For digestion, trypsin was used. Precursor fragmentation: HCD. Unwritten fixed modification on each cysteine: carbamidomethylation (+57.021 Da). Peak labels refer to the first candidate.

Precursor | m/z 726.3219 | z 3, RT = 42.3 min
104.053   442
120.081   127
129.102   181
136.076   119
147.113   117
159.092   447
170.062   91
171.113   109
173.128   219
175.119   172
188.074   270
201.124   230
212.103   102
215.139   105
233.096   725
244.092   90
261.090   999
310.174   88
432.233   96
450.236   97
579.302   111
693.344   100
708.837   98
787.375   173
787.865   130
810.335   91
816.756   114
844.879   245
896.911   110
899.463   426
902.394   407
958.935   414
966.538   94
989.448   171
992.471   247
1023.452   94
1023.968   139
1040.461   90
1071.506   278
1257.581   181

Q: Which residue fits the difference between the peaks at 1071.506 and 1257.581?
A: The gap amounts to 186.075; the matching residue is tryptophan (W) at residue mass 186.079.

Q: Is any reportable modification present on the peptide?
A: None to report.

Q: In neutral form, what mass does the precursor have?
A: 2175.944 Da, the result of (m/z minus 1.00728) times 3.

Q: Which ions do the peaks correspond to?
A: y1 +K = 147.113, y2 +Y = 310.174, y7 = 899.463, y7^2 = 450.236, y9 +GD = 1071.506, y10 +W = 1257.581, y14^2 = 787.375, y15^2 +D = 844.879, y16^2 +D = 902.394, y17^2 +I = 958.935, y18^2 +E = 1023.452, b2 +ME = 261.090, y1-H2O = 129.102, a2 = 233.096, immonium M = 104.053, immonium Y = 136.076, immonium W = 159.092

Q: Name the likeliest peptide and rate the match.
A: MEIDDGTSAWGDPSKYNYK
P(correct): 0.99